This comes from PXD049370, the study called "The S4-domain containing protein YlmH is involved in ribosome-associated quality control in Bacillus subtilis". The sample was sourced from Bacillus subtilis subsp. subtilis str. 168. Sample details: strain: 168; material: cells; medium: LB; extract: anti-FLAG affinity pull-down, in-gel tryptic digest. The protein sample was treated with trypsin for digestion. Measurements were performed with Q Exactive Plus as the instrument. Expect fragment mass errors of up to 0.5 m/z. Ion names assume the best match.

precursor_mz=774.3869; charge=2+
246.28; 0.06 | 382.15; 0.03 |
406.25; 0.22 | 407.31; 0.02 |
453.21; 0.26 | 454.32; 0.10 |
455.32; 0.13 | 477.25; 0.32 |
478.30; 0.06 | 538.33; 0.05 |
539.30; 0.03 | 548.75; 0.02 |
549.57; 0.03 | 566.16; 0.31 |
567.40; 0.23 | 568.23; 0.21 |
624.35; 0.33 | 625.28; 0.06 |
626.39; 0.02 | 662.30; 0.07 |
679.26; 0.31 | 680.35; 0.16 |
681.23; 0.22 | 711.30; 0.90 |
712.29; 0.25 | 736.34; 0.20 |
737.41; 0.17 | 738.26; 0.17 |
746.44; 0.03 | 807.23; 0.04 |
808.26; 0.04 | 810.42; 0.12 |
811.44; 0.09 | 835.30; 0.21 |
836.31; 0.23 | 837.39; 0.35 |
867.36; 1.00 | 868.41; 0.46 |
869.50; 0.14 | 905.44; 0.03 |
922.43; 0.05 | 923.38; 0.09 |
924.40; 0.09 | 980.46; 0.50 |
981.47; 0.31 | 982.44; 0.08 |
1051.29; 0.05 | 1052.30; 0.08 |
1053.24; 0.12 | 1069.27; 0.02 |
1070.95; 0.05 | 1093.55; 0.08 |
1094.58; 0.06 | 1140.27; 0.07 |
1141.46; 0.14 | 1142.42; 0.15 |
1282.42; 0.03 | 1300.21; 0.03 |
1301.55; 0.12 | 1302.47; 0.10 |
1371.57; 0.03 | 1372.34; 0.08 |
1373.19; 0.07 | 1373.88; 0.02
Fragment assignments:
- 246.28: y2
- 406.25: y3
- 477.25: y4
- 624.35: y5
- 711.30: y6
- 810.42: y7
- 867.36: y8
- 980.46: y9
- 1093.55: y10
- 455.32: b5
- 681.23: b7
- 738.26: b8
- 837.39: b9
- 1142.42: b12
- 1373.88: b14
- 538.33: y10-H2O^2
- 407.31: y3+i
- 478.30: y4+i
- 625.28: y5+i
- 712.29: y6+i
- 868.41: y8+i
- 981.47: y9+i
- 1094.58: y10+i
ID: [Formyl]-LGANAILGVSM[Oxidation]AC[Carbamidomethyl]AR (prob. 90%)
Monoisotopic mass: 1546.7596 Da | Share of listed intensity explained: 58% | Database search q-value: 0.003 | Species: Bacillus subtilis | Stretches of unproven order: L1-A5